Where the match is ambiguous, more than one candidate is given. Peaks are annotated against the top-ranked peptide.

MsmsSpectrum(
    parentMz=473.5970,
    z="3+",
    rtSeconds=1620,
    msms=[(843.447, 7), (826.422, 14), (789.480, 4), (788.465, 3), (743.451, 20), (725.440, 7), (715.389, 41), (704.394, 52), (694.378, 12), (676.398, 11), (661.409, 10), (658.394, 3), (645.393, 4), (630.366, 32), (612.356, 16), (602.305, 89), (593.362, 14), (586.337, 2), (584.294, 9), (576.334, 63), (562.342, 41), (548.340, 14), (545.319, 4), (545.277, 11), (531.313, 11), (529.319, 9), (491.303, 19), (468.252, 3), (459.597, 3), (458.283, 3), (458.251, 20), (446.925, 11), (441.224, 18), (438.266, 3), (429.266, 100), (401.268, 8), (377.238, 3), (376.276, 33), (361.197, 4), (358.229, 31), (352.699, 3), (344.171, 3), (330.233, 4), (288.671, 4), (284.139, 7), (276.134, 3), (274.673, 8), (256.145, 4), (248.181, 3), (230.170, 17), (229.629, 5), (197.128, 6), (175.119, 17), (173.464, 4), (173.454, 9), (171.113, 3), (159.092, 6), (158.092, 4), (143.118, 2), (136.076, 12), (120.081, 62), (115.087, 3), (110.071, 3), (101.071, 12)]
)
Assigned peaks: y1 +R 175.119 | y2 +W 361.197 | y3 +P 458.251 | y3^2+ 229.629 | y4 +S 545.277 | y5 +G 602.305 | y6 +I 715.389 | y7 +Q 843.447 | b1 +(+229.16)-Q 358.229 | b2 +A 429.266 | b3 +F 576.334 | b4 +Q 704.394 | y1-17 158.092 | y2-17 344.171 | y3-17 441.224 | y5-18 584.294 | y7-17 826.422 | a1 330.233 | a2 401.268 | a3 548.340 | a4 676.398 | IG-28 internal 143.118 | IG internal 171.113 | PW-28 internal 256.145 | FQ internal 276.134 | PW internal 284.139 | immonium Q 101.071 | immonium F 120.081 | immonium W 159.092 | whole tag 230.170
Matches: {"(+229.16)-QAFQIGSPWR": 0.99}
Molecular formula: C63[13C]4H100N17[15N]O16
Calculated mass: 1417.7669 Da
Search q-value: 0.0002
Protein: Aldehyde dehydrogenase 1A1 (ALDH1A1, P00352)
Residues: 69-78
Organism: Homo sapiens
Stretches of unproven order: none

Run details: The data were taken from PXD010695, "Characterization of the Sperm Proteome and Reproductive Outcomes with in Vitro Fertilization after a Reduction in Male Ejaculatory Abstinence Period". Sample species: Homo sapiens. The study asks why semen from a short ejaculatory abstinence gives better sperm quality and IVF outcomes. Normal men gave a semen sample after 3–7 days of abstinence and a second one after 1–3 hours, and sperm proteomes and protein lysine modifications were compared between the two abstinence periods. Digest: trypsin. The measurements used Orbitrap Fusion as the mass spectrometer and HCD for fragmentation.